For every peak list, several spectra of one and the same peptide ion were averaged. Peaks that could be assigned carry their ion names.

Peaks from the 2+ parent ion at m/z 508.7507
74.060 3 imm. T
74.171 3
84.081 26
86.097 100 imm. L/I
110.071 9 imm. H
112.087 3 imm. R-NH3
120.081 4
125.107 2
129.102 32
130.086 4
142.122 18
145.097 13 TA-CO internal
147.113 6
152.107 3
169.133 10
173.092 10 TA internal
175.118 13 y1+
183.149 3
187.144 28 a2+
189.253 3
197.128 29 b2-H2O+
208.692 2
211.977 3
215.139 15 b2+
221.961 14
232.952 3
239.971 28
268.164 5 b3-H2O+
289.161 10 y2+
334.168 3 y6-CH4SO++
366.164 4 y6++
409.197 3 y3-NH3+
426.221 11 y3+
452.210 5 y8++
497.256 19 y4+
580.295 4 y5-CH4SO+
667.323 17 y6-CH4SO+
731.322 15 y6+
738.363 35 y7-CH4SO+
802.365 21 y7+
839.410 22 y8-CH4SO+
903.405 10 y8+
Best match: ITASM(ox)AHNR
Match confidence: 99%
Intensity explained: 71%
Protein: Band 3 anion transport protein (Slc4a1, P04919)
Location: 309-317
Species: Mus musculus
Residues the ladder does not order: S4-M5

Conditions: Sample origin: Mus musculus. Fragmentation was carried out by HCD.